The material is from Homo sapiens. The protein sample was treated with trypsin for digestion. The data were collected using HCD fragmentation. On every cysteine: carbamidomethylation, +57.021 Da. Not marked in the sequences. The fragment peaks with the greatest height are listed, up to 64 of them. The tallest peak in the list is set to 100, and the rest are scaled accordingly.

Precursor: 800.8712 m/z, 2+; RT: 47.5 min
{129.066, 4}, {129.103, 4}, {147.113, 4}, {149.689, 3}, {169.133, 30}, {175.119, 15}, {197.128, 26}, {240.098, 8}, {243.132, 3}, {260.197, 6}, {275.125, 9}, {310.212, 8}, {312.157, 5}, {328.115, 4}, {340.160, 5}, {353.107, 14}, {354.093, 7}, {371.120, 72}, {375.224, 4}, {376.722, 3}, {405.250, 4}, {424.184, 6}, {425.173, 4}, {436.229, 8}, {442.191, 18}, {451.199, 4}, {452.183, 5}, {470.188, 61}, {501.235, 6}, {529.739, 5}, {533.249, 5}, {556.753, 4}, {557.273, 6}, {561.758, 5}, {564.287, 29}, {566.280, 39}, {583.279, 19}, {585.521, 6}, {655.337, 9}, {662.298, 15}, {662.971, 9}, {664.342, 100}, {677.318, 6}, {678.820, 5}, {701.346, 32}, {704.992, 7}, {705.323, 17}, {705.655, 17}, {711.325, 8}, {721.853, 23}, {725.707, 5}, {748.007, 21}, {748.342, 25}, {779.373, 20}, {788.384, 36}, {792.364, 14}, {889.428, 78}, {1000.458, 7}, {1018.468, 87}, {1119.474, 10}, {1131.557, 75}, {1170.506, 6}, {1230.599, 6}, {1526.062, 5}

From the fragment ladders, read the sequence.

Converting the precursor at m/z 800.8712 (2+) to neutral mass gives 1599.728 Da.

Starting from water plus a proton (19.018), the y series reads from the C-terminus:
y1 175.119: +156.101 = R
y3 436.229: +261.110 = a gap that fits F + N (order open)
y4 564.287: +128.058 = Q
y5 701.346: +137.059 = H
y6 788.384: +87.038 = S
y7 889.428: +101.044 = T
y8 1018.468: +129.040 = E
y9 1131.557: +113.089 = L/I
Delta (MH+ - last y): 469.18 = a stretch of undetermined residues

b series, N-terminal residue first, counted from a proton (1.007):
b 371.120: +370.113 = a stretch of undetermined residues
b 470.188: +99.068 = V
b 583.279: +113.091 = L/I

So far the sequence reads [gap 370.113]VLETSHQ[gap 261.110]R, with masses in place of the unread parts. Leu and Ile weigh the same, so both are written L.

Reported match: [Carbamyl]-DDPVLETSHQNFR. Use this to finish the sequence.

370.113: [Carbamyl]-DDP, 370.112 by calculation
261.110: NF, 261.111 by calculation
The whole peptide comes to 1599.728 Da, against 1599.728 measured.

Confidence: 99%
Ion assignments: 175.119 y1; 436.229 y3; 564.287 y4; 701.346 y5; 788.384 y6; 889.428 y7; 1018.468 y8; 1131.557 y9; 566.280 y9^2; 664.342 y11^2; 721.853 y12^2; 371.120 b3; 470.188 b4; 583.279 b5; 1000.458 y8-H2O; 557.273 y9-H2O^2; 655.337 y11-H2O^2; 353.107 b3-H2O; 452.183 b4-H2O; 442.191 a4; 792.364 precursor-NH3^2; 169.133 int(PV-CO); 197.128 int(PV); 243.132 int(LE); 310.212 int(PVL); 312.157 int(DPV)